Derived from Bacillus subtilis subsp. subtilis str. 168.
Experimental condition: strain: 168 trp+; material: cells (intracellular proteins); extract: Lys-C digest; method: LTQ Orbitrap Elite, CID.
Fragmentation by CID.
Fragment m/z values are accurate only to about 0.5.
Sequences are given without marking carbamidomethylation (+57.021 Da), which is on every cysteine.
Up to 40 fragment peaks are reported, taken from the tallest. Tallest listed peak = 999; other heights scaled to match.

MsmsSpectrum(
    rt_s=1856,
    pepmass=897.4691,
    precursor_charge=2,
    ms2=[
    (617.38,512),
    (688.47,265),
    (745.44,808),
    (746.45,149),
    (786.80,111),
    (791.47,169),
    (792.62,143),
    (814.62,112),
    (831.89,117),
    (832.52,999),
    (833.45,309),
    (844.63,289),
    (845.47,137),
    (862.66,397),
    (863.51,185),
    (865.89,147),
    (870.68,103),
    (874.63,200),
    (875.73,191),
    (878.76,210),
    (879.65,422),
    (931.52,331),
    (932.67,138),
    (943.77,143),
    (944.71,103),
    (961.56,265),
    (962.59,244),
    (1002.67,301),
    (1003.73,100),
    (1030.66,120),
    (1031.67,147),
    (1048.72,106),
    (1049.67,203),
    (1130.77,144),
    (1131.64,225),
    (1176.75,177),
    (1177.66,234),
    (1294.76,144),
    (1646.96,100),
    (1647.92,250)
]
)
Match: VIVSTYQ[+0.9840]AVSGAGNEAVK
How sure: 0.90
Mods: deamidation on Q7
Molecular formula: C78H128N20O28
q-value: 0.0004
Precursor neutral mass: 1792.924 Da
Peak annotations: 617.38 [y6] | 688.47 [y7] | 745.44 [y8] | 746.45 [y8 iso1] | 791.47 [y16^2] | 832.52 [y9] | 833.45 [y9 iso1] | 863.51 [b8] | 931.52 [y10] | 932.67 [y10 iso1] | 962.59 [b9] | 1002.67 [y11] | 1003.73 [y11 iso1] | 1031.67 [b10-H2O] | 1049.67 [b10] | 1131.64 [y12] | 1177.66 [b12] | 1294.76 [y13] | 1647.92 [b17]